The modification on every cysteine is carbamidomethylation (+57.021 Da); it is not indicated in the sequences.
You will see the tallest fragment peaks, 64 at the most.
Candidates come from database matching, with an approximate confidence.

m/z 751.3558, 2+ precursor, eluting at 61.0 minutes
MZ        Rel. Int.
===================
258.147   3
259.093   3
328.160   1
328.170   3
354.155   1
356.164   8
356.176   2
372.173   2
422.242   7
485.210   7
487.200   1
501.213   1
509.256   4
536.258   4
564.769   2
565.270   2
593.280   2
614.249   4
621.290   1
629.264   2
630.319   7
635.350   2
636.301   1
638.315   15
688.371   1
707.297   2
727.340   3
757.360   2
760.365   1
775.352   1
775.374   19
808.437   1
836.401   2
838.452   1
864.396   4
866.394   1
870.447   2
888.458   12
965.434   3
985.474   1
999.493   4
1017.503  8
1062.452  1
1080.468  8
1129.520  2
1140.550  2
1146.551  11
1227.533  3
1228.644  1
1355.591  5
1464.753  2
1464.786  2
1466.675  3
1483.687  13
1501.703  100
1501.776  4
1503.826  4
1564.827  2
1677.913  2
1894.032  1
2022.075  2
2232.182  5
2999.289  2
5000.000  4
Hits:
- [-17.0265]-QMIEELHTDFQK (confidence 0.99)
Modified residues: cyclisation to pyroglutamate on the N-terminus | Theoretical neutral mass: 1500.6919 Da | Precursor error: +3.4 ppm | Order not shown by the fragments: Q1-M2
Fragment assignments:
- y3, 422.242
- y5, 638.315
- y6, 775.374
- y7, 888.458
- y8, 1017.503
- y8^2, 509.256
- y9, 1146.551
- y10^2, 630.319
- b3, 356.164
- b4, 485.210
- b5, 614.249
- b6, 727.340
- b7, 864.396
- b8, 965.434
- b9, 1080.468
- b10, 1227.533
- b11, 1355.591
- y2-17, 258.147
- y5-17, 621.290
- y6-18, 757.360
- y7-18, 870.447
- y8-18, 999.493
- y9-17, 1129.520
- y9-18^2, 564.769
- y9-17^2, 565.270
- b9-18, 1062.452
- a3, 328.170
- a7, 836.401
- p, 1501.703
- int. EE, 259.093
- int. HTDF, 501.213

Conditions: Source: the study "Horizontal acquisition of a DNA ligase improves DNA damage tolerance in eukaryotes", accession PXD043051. The sample was taken from Adineta vaga. Experimental condition: material: whole animal soluble protein extract. Proteolysis was carried out with trypsin. The instrument used was timsTOF Pro.